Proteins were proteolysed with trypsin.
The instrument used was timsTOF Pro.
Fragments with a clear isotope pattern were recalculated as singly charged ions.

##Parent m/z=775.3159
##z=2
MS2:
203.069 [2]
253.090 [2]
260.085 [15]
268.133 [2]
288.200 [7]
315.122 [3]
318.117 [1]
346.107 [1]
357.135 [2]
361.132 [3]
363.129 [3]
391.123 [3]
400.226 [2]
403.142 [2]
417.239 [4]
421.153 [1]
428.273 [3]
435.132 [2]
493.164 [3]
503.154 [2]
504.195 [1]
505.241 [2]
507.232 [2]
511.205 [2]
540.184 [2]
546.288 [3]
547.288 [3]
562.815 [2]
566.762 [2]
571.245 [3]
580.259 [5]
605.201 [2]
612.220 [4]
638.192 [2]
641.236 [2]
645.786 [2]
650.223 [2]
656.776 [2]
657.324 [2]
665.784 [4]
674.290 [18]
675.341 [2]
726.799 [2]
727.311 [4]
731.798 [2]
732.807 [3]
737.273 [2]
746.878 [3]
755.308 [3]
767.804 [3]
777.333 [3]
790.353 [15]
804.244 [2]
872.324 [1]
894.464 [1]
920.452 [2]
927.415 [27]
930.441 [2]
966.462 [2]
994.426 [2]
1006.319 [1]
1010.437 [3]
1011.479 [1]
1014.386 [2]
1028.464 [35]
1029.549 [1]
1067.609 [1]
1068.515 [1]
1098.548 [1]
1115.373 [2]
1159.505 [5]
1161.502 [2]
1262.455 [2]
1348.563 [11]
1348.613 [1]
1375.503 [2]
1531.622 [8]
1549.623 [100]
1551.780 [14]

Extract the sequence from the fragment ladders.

Neutral mass 1548.617 Da (precursor m/z 775.3159, 2+).

Start at 19.018 (water plus a proton) and follow the y series from the C-terminus:
y2 288.200: +269.182 = a gap, perhaps L/I + R
y3 417.239: +129.039 = E
y4 546.288: +129.049 = E
y5 675.341: +129.053 = E
y6 790.353: +115.012 = D
y7 927.415: +137.062 = H
y8 1028.464: +101.049 = T
y9 1159.505: +131.041 = M
Delta mass, final y ion to intact peptide (MH+): 390.12 = an unread stretch

With a proton (1.007) as the starting point, the b ladder from the N-terminus reads:
b2 203.069: +202.062 = a gap, perhaps A + M, or D + S
b3 260.085: +57.016 = G
b4 391.123: +131.038 = M
b? 1375.503: +984.380 = an unread stretch
What remains between the final b ion and the whole peptide (MH+, less water)? 156.11 = R

Given the precursor mass, the b ion at 1375.503 and the y ion at 288.200 break bonds that are 113.07 apart: L/I

Putting the steps together: [202.062]GMMTHDEEELR. This is not a full sequence. Read L as L or I.

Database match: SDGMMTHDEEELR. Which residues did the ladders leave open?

Gap 202.062 -> SD (202.059)
Its calculated mass is 1548.618 Da, and the precursor gives 1548.617.

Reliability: 0.99
Explained peaks: y2 (288.200); y3 (417.239); y4 (546.288); y5 (675.341); y6 (790.353); y7 (927.415); y8 (1028.464); y9 (1159.505); y9(2+) (580.259); y10(2+) (645.786); y11(2+) (674.290); y12(2+) (731.798); b2 (203.069); b3 (260.085); b4 (391.123); b11 (1262.455); b12 (1375.503); y3-NH3 (400.226); y5-H2O (657.324); y8-H2O (1010.437); y9-H2O(2+) (571.245); y11-NH3(2+) (665.784); b6-H2O (605.201); b10-H2O (1115.373); precursor (1549.623); internal HD (253.090); internal GMMT (421.153)